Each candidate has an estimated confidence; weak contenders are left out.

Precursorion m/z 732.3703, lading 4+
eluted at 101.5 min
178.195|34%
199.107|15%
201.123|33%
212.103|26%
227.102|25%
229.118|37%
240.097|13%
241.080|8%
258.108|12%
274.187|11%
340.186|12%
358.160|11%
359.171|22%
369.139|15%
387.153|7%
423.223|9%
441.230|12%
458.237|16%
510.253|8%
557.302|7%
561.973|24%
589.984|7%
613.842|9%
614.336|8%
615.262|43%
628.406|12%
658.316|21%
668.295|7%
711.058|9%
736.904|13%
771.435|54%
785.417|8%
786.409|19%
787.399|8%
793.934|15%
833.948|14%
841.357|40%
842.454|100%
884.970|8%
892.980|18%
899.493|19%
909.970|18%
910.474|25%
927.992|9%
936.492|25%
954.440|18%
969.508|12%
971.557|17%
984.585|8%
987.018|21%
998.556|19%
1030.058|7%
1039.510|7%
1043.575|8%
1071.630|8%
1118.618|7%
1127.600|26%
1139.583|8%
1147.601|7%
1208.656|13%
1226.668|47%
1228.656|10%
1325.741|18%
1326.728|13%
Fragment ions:
mz,ion
658.316,y6
786.409,y7 +K
899.493,y8 +I
998.556,y9 +V
1127.600,y10 +E
1226.668,y11 +V
613.842,y11++
1325.741,y12 +V
736.904,y13++ +F
793.934,y14++ +N
842.454,y15++ +P
561.973,y15+++
892.980,y16++ +T
936.492,y17++ +S
987.018,y18++ +T
229.118,b2 +VE
358.160,b3 +E
615.262,b5 +QE
841.357,b7 +PE
954.440,b8 +L
1208.656,y11-H2O
785.417,y14-NH3++
833.948,y15-NH3++
1147.601,y21-H2O++
201.123,a2
199.107,internal TP
212.103,internal PN
227.102,internal EP
240.097,internal EQ-H2O
258.108,internal EQ
340.186,internal PEL
359.171,internal PNF
369.139,internal EEQ-H2O
387.153,internal EEQ
458.237,internal PNFV
Putative peptide: VEEQEPELTSTPNFVVEVIKNDD(-18.01)GKK
Chance of being right: 40%
Next best: VEEQEPELTSTPNFVVEVIKND(-18.01)DGKK (prob. 40%)
Protein match: Complement component 1 Q subcomponent-binding protein, mitochondrial (C1QBP, Q07021)
Location: 155-180
Organism: Homo sapiens

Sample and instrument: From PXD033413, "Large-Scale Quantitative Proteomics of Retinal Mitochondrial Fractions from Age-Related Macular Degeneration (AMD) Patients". Taxon: Homo sapiens. Sample details: material: retinal pigment epithelium, organelle-enriched fraction; clinical group: early AMD (Minnesota Grading System stage 2). For digestion, trypsin was used. Mass spectrometer: Orbitrap Fusion Lumos.